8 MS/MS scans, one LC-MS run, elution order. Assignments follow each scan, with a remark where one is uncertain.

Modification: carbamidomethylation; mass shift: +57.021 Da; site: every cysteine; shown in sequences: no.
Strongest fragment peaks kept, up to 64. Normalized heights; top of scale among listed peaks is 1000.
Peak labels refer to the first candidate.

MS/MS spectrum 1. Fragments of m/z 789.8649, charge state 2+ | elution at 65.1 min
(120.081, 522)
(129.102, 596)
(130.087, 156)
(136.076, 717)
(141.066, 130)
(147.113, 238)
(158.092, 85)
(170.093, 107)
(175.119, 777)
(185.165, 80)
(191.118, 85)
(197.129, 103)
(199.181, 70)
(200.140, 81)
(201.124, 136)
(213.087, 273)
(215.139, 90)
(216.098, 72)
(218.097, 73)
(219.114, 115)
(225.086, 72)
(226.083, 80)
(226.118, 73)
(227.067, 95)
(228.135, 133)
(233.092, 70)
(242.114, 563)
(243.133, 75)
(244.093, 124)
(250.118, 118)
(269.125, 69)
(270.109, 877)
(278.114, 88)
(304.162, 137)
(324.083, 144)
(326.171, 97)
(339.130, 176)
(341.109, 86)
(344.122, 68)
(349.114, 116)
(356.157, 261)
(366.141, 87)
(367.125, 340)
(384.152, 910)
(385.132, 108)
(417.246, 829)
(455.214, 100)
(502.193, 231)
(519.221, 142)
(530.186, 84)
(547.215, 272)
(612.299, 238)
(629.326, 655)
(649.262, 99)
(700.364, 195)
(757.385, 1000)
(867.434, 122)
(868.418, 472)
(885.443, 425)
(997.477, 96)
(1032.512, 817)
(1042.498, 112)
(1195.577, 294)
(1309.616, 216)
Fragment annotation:
y1 175.119
y2 304.162
y3 417.246
y5 629.326
y6 700.364
y7 757.385
y8 885.443
y9 1032.512
y10 1195.577
y11 1309.616
b1 141.066
b2 270.109
b3 384.152
b4 547.215
y1-NH3 158.092
y5-NH3 612.299
y8-H2O 867.434
y8-NH3 868.418
b3-H2O 366.141
b3-NH3 367.125
b4-NH3 530.186
a2 242.114
a3 356.157
a4 519.221
int PD 213.087
int IE-CO 215.139
int EN-CO 216.098
int EN-H2O 226.083
int GAP 226.118
int IE 243.133
int EN 244.093
int NY-CO 250.118
int NY 278.114
int PDI 326.171
int PDIE 455.214
immonium F 120.081
immonium Y 136.076
Call: (+26.02)-NENYFQGAPDIER [0.80]; else none of these [0.20]

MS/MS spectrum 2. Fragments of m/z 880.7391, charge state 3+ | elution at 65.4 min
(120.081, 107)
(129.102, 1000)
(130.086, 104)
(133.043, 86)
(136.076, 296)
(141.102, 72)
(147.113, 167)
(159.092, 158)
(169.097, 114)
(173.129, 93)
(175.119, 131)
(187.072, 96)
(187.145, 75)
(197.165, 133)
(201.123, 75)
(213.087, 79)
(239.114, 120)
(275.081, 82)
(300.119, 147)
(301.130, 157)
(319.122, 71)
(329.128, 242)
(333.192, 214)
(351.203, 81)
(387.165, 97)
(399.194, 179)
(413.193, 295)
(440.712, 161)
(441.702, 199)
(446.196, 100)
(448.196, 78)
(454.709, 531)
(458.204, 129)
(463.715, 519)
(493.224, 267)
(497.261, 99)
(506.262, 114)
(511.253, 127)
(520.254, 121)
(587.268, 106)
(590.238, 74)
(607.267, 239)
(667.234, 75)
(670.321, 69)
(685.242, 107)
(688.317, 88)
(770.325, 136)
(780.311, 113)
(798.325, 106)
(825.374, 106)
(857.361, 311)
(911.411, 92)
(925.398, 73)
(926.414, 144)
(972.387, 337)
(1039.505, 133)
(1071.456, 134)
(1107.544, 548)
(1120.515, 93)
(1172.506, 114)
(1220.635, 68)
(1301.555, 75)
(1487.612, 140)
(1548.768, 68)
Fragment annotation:
y1 147.113
y2 333.192
y3 493.224
y4 607.267
y5 770.325
y6 857.361
y7 972.387
y8 1071.456
y9 1172.506
y10 1301.555
y12 1487.612
b5 587.268
b6 688.317
b7 825.374
b7²⁺ 413.193
b8 926.414
b8²⁺ 463.715
b9 1039.505
b9²⁺ 520.254
y1-H2O 129.102
y1-NH3 130.086
y4-NH3 590.238
b8-H2O²⁺ 454.709
b9-H2O²⁺ 511.253
int TV-CO 173.129
int GE 187.072
int TV 201.123
int TH 239.114
int NC 275.081
immonium C(cam) 133.043
immonium Y 136.076
immonium W 159.092
Call: KIDDDTHTLLGEETVDSYNCWK as its M+1 isotope [0.99]
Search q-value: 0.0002
Species: Treponema denticola
Residues the ladder does not order: K1-D5, G11-E12

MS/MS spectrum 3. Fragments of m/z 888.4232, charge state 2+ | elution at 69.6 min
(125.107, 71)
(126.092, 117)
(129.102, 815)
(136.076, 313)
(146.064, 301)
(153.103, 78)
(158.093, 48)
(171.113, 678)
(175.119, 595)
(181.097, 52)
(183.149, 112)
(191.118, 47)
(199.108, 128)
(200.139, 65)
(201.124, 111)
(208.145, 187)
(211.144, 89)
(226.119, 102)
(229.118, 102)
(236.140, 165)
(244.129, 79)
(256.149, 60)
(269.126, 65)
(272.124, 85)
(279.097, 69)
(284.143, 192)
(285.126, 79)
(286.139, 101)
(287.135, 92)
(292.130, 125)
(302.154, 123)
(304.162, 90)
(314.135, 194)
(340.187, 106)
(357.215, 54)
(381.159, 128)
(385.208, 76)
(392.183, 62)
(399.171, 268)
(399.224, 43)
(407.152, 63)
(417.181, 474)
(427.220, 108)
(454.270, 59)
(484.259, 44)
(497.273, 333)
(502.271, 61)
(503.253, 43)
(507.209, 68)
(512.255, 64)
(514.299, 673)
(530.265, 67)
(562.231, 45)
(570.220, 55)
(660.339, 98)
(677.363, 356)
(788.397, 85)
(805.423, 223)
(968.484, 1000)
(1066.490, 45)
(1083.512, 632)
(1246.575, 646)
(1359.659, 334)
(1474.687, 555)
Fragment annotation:
y1 175.119
y2 304.162
y4 514.299
y5 677.363
y6 805.423
y7 968.484
y8 1083.512
y9 1246.575
y10 1359.659
y11 1474.687
b2 302.154
b3 417.181
b4 530.265
y1-NH3 158.093
y2-NH3 287.135
y4-NH3 497.273
y5-NH3 660.339
y6-NH3 788.397
y8-NH3 1066.490
b2-H2O 284.143
b2-NH3 285.126
b3-H2O 399.171
b4-H2O 512.255
a1 146.064
a4 502.271
int PI-CO 183.149
int DL-CO 201.124
int PI 211.144
int DL 229.118
int KD 244.129
int YD 279.097
int YQ 292.130
int PIE 340.187
int KDL 357.215
int DLY 392.183
int YPIE 503.253
int DLYD 507.209
int YDYQ 570.220
immonium Y 136.076
Call: (+26.02)-M(+15.99)KDLYDYQYPIER [0.50]; else none of these [0.50]

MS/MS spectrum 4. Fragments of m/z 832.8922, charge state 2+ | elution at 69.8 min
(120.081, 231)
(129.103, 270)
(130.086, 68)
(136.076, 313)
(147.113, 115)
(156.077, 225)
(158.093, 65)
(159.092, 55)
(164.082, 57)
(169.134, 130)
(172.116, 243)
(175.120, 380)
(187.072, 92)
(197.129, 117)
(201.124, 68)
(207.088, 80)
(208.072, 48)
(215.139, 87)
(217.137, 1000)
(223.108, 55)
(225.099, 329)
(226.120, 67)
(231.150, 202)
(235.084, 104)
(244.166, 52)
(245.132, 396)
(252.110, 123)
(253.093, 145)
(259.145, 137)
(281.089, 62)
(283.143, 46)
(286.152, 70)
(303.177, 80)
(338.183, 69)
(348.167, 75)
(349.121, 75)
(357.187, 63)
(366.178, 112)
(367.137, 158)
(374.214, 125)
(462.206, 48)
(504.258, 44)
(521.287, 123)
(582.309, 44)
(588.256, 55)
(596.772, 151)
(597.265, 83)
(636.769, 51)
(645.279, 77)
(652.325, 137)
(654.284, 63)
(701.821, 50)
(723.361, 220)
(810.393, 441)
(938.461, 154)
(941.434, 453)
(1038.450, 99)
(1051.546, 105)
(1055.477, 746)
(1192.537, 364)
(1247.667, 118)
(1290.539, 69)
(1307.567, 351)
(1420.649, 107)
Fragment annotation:
y1 175.120
y2 303.177
y3 374.214
y4 521.287
y5 652.325
y6 723.361
y7 810.393
y8 941.434
y9 1055.477
y10 1192.537
y10²⁺ 596.772
y11 1307.567
y11²⁺ 654.284
y12 1420.649
b2 245.132
y1-NH3 158.093
y2-NH3 286.152
y3-NH3 357.187
y4-NH3 504.258
y9-NH3 1038.450
y10-NH3²⁺ 588.256
y11-NH3 1290.539
y11-H2O²⁺ 645.279
y12-H2O²⁺ 701.821
a2 217.137
int N(+0.98)H-CO 225.099
int HN 252.110
int N(+0.98)H 253.093
int IN(+0.98)H 366.178
int N(+0.98)HN 367.137
immonium F 120.081
Call: MIIN(+0.98)HNMSAMFAQR [0.99]
Precursor error: +3.9 ppm
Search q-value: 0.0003
Residues the ladder does not order: M1-I2

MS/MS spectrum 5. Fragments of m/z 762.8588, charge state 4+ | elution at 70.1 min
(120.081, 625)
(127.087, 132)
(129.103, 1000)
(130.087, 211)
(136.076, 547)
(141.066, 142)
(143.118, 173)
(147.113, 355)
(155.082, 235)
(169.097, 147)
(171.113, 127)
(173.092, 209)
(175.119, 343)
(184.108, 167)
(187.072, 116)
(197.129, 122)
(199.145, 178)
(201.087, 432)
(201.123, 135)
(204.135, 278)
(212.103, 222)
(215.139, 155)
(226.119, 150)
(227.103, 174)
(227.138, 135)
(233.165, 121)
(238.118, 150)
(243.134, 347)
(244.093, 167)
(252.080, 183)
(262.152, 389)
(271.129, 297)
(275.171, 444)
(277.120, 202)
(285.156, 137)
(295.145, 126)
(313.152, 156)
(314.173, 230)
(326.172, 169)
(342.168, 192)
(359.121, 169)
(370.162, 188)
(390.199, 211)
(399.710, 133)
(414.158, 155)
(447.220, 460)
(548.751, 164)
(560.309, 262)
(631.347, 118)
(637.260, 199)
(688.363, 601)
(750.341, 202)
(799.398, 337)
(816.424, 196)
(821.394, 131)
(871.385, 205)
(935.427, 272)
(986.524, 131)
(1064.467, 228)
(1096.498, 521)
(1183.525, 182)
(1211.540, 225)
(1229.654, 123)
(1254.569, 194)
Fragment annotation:
y1 147.113
y2 204.135
y3 275.171
y4 390.199
y5 447.220
y6 560.309
y7 631.347
y8 688.363
y9 816.424
y11 986.524
b3 244.093
b4 359.121
y1-H2O 129.103
y1-NH3 130.087
y9-NH3 799.398
y9-H2O²⁺ 399.710
int GPG 212.103
int AGP 226.119
int GPGT 313.152
int PEV 326.172
immonium Y 136.076
Call: GGEDMADYKPEVIDGTAGPGTGIQGALGDAGK as its M+1 isotope [0.90]
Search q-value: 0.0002
Species: Treponema denticola
Residues the ladder does not order: G1-E3, M5-T21, G22-I23

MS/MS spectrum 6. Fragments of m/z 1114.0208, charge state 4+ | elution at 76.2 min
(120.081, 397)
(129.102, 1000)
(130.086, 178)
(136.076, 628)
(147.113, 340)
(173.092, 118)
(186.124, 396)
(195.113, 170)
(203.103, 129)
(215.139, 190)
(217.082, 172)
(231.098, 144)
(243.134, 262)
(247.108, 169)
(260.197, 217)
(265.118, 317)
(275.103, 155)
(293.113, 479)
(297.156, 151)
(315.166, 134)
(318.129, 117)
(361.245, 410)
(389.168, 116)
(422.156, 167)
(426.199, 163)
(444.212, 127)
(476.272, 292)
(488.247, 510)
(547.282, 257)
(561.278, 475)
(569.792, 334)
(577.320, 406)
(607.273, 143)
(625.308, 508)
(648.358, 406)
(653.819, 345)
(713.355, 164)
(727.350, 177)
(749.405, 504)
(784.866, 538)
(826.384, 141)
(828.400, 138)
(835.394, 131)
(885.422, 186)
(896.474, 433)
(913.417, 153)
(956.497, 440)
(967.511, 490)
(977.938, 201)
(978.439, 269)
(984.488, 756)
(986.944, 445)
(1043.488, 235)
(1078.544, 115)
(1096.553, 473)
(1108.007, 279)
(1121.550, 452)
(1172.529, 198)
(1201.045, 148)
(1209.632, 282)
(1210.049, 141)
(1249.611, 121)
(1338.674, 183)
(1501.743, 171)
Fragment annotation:
y1 147.113
y2 260.197
y3 361.245
y4 476.272
y5 577.320
y6 648.358
y7 749.405
y8 896.474
y9 967.511
y10 1096.553
y11 1209.632
y12 1338.674
y13 1501.743
b2 231.098
b4 488.247
b7 828.400
b8 885.422
b9 984.488
b10 1121.550
b10²⁺ 561.278
b11 1249.611
b11²⁺ 625.308
b12²⁺ 653.819
b13²⁺ 727.350
b14²⁺ 784.866
b15²⁺ 835.394
b18²⁺ 986.944
b19²⁺ 1043.488
b20²⁺ 1108.007
b21²⁺ 1172.529
b22²⁺ 1201.045
y1-H2O 129.102
y1-NH3 130.086
y10-H2O 1078.544
b15-H2O²⁺ 826.384
b17-H2O²⁺ 913.417
b18-H2O²⁺ 977.938
b18-NH3²⁺ 978.439
a2 203.103
a9 956.497
int TA 173.092
int GK 186.124
int TL 215.139
int DT 217.082
int EL 243.134
int EY-CO 265.118
int EY-H2O 275.103
int EY 293.113
int EGK-H2O 297.156
int EGK 315.166
int TDT 318.129
int TATD 389.168
int EYE 422.156
int EEGK 444.212
immonium F 120.081
immonium Y 136.076
Call: TETRPGWGVHQGFDTSSELEEGKEYEYEIEAFTATDTLK as its M+2 isotope [0.99]
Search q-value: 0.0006
Species: Treponema denticola
Residues the ladder does not order: T1-E2, T3-R4, P5-W7, S16-E18, K23-E26

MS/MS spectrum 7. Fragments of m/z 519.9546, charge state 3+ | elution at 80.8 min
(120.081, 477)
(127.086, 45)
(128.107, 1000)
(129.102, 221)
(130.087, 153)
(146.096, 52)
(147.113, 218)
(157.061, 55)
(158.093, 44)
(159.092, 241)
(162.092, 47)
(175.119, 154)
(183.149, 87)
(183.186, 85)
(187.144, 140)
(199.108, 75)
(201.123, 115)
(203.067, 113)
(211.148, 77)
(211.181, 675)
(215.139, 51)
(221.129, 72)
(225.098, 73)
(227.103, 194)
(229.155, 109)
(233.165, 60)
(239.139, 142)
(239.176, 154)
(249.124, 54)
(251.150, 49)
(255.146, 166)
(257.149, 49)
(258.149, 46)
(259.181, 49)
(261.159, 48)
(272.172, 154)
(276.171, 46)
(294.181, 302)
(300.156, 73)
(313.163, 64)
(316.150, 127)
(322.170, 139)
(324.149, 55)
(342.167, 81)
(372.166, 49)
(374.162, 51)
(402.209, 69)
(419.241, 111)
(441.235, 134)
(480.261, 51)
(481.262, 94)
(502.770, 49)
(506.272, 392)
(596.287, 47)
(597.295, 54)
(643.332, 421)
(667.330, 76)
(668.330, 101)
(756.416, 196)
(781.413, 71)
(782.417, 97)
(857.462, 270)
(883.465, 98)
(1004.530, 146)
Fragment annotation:
y1 175.119
y2 272.172
y3 419.241
y4 506.272
y5 643.332
y5²⁺ 322.170
y6 756.416
y7 857.462
y8 1004.530
y8²⁺ 502.770
b2 239.176
b4 441.235
y1-NH3 158.093
y2-NH3 255.146
y3-NH3 402.209
y5-H2O²⁺ 313.163
a2 211.181
int TL-CO 187.144
int LS 201.123
int SD 203.067
int TL 215.139
int FT-CO 221.129
int HS 225.098
int LF-CO 233.165
int FT 249.124
int LH 251.150
int LF 261.159
int LSD 316.150
int HSF 372.166
immonium F 120.081
Call: (+26.02)-VLSDLFTLHSFPR [0.85]; else none of these [0.15]
Precursor error: +4.4 ppm
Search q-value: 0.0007
Species: Treponema denticola
Residues the ladder does not order: V1-L2, S3-D4

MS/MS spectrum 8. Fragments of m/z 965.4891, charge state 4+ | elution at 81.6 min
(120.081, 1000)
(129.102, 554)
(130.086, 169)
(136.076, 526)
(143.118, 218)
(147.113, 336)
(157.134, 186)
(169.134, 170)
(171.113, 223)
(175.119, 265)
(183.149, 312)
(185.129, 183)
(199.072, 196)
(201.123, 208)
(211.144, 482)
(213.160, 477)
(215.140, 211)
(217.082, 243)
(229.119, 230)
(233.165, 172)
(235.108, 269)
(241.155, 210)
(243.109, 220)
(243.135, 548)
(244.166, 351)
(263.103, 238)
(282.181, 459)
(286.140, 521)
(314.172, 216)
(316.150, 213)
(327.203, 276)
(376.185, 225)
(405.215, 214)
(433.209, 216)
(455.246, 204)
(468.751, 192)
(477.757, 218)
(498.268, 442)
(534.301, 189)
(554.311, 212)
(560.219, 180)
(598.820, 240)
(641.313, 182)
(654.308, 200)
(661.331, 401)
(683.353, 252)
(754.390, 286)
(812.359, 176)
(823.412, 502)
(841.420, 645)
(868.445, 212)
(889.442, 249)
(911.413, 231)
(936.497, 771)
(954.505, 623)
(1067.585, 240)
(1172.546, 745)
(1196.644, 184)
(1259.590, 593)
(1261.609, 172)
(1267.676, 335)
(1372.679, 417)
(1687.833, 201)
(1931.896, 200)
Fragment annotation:
y1 147.113
y4 498.268
y5 661.331
y7 889.442
y10 1172.546
y11 1259.590
y12 1372.679
y15 1687.833
y17 1931.896
b2 171.113
b4 455.246
b5 554.311
b6 683.353
b7 754.390
b8 841.420
b9 954.505
b9²⁺ 477.757
b10 1067.585
b10²⁺ 534.301
b11 1196.644
b11²⁺ 598.820
b12 1267.676
y1-H2O 129.102
y1-NH3 130.086
b8-H2O 823.412
b9-H2O 936.497
b9-H2O²⁺ 468.751
a2 143.118
int AI-CO 157.134
int AI 185.129
int ES-H2O 199.072
int SI 201.123
int VL 213.160
int LE-CO 215.140
int ES 217.082
int VE 229.119
int DF-CO 235.108
int LE 243.135
int DF 263.103
int GID 286.140
int LEA 314.172
int SEV 316.150
int FVE 376.185
int GIDF 433.209
immonium F 120.081
immonium Y 136.076
Call: IGHFVEASILEAIGIDFIDESEVLSPADEVYHVDK as its M+2 isotope [0.99]
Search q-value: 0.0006
Species: Treponema denticola
Residues the ladder does not order: I1-G2, H3-F4, I13-I18, D19-E20, S21-V23, P26-D28, E29-V30, H32-D34

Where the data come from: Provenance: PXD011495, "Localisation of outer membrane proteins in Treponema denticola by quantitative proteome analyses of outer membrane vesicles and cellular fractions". The biological material was derived from Treponema denticola ATCC 35405. Label-free proteomics of Treponema denticola outer membrane vesicles and cellular fractions to localise outer membrane proteins and lipoproteins. Whole cell samples are compared with other fractions across replicates. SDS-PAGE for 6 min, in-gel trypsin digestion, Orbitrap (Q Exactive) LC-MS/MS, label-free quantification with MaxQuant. Sample details: strain: ATCC 35405. The sample was digested using trypsin. The mass spectrometer used was Q Exactive, with HCD as the fragmentation method.